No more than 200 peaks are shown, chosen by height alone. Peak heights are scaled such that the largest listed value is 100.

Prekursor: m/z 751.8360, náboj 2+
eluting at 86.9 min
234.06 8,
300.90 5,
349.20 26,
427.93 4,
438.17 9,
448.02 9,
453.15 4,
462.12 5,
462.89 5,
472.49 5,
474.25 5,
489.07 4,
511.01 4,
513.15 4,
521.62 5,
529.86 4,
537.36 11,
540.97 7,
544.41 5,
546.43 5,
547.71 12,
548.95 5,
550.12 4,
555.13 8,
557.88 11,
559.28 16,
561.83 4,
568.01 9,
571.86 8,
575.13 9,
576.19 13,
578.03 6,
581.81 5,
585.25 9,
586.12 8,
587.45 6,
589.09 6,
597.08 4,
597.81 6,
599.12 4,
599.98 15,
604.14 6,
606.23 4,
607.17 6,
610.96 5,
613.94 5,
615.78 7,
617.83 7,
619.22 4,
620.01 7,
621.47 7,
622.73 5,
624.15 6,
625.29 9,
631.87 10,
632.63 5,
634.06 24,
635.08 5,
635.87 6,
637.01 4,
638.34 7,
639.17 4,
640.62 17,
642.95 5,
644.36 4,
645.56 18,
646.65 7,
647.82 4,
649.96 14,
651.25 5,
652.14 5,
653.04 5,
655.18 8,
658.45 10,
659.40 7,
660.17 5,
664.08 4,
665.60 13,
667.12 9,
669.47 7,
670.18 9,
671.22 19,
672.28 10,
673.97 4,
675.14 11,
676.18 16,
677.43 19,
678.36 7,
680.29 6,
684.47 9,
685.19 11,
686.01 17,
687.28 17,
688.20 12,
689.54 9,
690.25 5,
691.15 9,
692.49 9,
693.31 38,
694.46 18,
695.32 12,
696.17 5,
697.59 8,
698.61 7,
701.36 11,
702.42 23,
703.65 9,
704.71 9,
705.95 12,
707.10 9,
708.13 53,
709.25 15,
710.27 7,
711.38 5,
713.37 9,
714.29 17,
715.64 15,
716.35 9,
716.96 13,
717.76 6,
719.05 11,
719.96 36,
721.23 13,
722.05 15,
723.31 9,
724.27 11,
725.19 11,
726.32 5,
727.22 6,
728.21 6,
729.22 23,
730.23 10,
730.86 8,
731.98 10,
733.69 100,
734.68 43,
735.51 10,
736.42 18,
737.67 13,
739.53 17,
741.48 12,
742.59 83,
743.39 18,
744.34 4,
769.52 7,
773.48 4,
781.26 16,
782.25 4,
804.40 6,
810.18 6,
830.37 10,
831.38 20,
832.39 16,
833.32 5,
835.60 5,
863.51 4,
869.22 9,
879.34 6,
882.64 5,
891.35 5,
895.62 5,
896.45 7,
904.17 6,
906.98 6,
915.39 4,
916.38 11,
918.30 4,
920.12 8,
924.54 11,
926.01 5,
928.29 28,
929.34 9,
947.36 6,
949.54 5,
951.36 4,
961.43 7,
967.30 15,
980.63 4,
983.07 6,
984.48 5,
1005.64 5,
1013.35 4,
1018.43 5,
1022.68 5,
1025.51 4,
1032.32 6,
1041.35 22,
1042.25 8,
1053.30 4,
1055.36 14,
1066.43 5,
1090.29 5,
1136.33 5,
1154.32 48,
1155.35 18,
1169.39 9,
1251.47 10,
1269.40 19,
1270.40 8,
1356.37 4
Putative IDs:
#1 GFEQLM[Oxidation]M[Oxidation]WVDSK | 99%
Intensity explained: 18%
Bonds covered: 10 of 11
Protein match: DNA gyrase inhibitor (sbmC, P33012)
Protein's organism: Escherichia coli
Precursor neutral mass: 1501.657 Da
Residues the ladder does not order: F2-E3
What each peak is:
- y2, 234.06
- y3, 349.20
- y4, 448.02
- y6, 781.26
- y7, 928.29
- y8, 1041.35
- y9, 1169.39
- y9++, 585.25
- y11++, 723.31
- b4, 462.12
- b5, 575.13
- b7, 869.22
- b8, 1055.36
- b9, 1154.32
- b10, 1269.40
- b11, 1356.37
- b10-H2O, 1251.47
- prec-H2O++, 742.59
- y6 iso1, 782.25
- y7 iso1, 929.34
- y8 iso1, 1042.25
- b9 iso1, 1155.35
- b10 iso1, 1270.40

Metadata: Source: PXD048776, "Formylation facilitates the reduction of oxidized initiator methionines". Organism of origin: Escherichia coli. Recorded for this sample: method: C18 nanoLC, Orbitrap Fusion Lumos, positive mode, DDA CID. Proteolysis: trypsin. The peptide ions were fragmented by CID. Fragment tolerance: 0.5 m/z.